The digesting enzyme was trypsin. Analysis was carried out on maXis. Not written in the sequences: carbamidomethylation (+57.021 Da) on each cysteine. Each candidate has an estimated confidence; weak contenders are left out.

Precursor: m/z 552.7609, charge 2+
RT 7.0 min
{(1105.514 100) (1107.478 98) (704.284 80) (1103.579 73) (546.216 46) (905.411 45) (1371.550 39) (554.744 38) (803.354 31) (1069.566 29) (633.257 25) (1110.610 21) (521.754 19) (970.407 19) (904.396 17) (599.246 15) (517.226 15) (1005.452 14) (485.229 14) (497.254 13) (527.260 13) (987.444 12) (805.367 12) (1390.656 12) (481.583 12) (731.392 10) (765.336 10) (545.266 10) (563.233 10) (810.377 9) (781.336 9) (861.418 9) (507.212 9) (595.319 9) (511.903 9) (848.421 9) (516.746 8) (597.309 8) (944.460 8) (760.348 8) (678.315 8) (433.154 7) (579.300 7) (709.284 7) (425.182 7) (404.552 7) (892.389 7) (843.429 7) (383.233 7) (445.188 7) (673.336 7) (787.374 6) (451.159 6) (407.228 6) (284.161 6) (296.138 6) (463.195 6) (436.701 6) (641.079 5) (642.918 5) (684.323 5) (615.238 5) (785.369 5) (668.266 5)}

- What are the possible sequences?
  {"VTTVASHTSDS": "99%"}

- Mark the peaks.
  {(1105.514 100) [n/a] (1107.478 98) [n/a] (704.284 80) [y7+] (1103.579 73) [n/a] (546.216 46) [y5+] (905.411 45) [n/a] (1371.550 39) [n/a] (554.744 38) [n/a] (803.354 31) [y8+] (1069.566 29) [n/a] (633.257 25) [y6+] (1110.610 21) [n/a] (521.754 19) [n/a] (970.407 19) [n/a] (904.396 17) [y9+] (599.246 15) [n/a] (517.226 15) [n/a] (1005.452 14) [y10+] (485.229 14) [n/a] (497.254 13) [n/a] (527.260 13) [n/a] (987.444 12) [y10-H2O+] (805.367 12) [n/a] (1390.656 12) [n/a] (481.583 12) [n/a] (731.392 10) [n/a] (765.336 10) [n/a] (545.266 10) [n/a] (563.233 10) [n/a] (810.377 9) [n/a] (781.336 9) [n/a] (861.418 9) [n/a] (507.212 9) [n/a] (595.319 9) [n/a] (511.903 9) [n/a] (848.421 9) [n/a] (516.746 8) [n/a] (597.309 8) [n/a] (944.460 8) [n/a] (760.348 8) [n/a] (678.315 8) [n/a] (433.154 7) [n/a] (579.300 7) [n/a] (709.284 7) [n/a] (425.182 7) [n/a] (404.552 7) [n/a] (892.389 7) [n/a] (843.429 7) [n/a] (383.233 7) [b4-H2O+] (445.188 7) [n/a] (673.336 7) [n/a] (787.374 6) [n/a] (451.159 6) [n/a] (407.228 6) [n/a] (284.161 6) [b3-H2O+] (296.138 6) [int. ASH] (463.195 6) [n/a] (436.701 6) [n/a] (641.079 5) [n/a] (642.918 5) [n/a] (684.323 5) [n/a] (615.238 5) [y6-H2O+] (785.369 5) [n/a] (668.266 5) [n/a]}

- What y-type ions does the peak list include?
  y5, y6, y7, y8, y9 and y10.

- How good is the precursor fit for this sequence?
  m/z calculated: 552.7620. Resulting error: -2.0 ppm.

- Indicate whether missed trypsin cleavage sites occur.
  No site was missed.

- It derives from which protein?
  Clusterin (CLU, P10909), residues 386 to 396.